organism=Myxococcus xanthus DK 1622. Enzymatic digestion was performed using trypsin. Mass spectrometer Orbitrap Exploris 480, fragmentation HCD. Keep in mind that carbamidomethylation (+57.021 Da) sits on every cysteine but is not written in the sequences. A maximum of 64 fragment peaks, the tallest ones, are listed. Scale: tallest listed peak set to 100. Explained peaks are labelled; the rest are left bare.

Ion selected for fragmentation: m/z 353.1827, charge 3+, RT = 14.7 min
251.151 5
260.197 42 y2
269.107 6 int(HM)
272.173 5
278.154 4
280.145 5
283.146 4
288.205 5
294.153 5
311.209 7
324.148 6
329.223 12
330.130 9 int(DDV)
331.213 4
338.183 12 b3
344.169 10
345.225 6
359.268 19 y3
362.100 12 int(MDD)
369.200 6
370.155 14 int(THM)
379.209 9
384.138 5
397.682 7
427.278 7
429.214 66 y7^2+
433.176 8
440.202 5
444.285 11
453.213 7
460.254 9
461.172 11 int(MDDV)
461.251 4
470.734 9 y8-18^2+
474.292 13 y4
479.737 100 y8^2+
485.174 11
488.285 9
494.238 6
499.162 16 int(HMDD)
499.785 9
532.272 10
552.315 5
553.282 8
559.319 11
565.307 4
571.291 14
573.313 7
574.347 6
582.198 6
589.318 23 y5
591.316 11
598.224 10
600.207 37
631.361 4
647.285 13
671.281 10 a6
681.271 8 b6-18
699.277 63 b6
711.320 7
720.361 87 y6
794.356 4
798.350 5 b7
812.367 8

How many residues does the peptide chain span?
The peptide is 9 residues long.

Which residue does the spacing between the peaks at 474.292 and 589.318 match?
The peaks are 115.026 apart, matching aspartate (D) with residue mass 115.027.

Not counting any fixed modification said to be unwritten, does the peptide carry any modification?
No, nothing to report.

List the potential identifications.
VTHMDDVLK 99%

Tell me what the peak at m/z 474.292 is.
What appears at m/z 474.292 is y4, namely the last 4 residues (DVLK), charge 1+.

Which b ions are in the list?
b3, b6 and b7.

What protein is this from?
Lon protease 2 (lon2, P36774), residues 783 to 791 (shared; other genes: 1).